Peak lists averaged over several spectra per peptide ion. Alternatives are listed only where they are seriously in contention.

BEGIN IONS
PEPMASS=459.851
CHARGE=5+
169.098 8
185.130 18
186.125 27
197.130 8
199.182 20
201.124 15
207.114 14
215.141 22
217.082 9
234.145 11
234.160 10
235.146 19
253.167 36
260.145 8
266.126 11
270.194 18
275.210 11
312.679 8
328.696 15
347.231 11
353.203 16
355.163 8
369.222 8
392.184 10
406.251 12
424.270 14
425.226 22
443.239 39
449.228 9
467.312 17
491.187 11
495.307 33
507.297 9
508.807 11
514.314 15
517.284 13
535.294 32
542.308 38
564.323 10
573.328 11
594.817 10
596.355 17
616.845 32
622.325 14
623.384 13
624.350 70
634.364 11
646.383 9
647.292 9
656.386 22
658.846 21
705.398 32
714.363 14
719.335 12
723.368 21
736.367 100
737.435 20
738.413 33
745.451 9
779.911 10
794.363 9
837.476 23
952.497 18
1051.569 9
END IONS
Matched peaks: 253.167 -> b2-NH3, 266.126 -> GAH internal, 270.194 -> b2, 275.210 -> y2, 312.679 -> b6^2, 355.163 -> PGAE internal, 369.222 -> b7^2, 406.251 -> y3, 424.270 -> b4, 467.312 -> a5, 495.307 -> b5, 517.284 -> y4-H2O, 535.294 -> y4, 594.817 -> y10^2, 596.355 -> a6, 624.350 -> b6, 634.364 -> y5, 658.846 -> y12^2, 714.363 -> y13-H2O^2, 723.368 -> y13^2, 737.435 -> b7, 779.911 -> y14^2, 952.497 -> y8, 1051.569 -> y9
Call: LRPGAELLEGAHVGNFVEMKK
P(correct): 99%
Also possible: -
PTMs: none; Elemental formula: C102H167N29O29S; Calculated monoisotopic mass: 2294.2205 Da; Share of listed intensity explained: 38%; From protein: Bifunctional protein GlmU (glmU, P0ACC7); Organism: Escherichia coli; Order taken from the database: L1-R2, P3-G4, G10-A11, G14-F16

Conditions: Derived from Escherichia coli. Precursors were fragmented using HCD.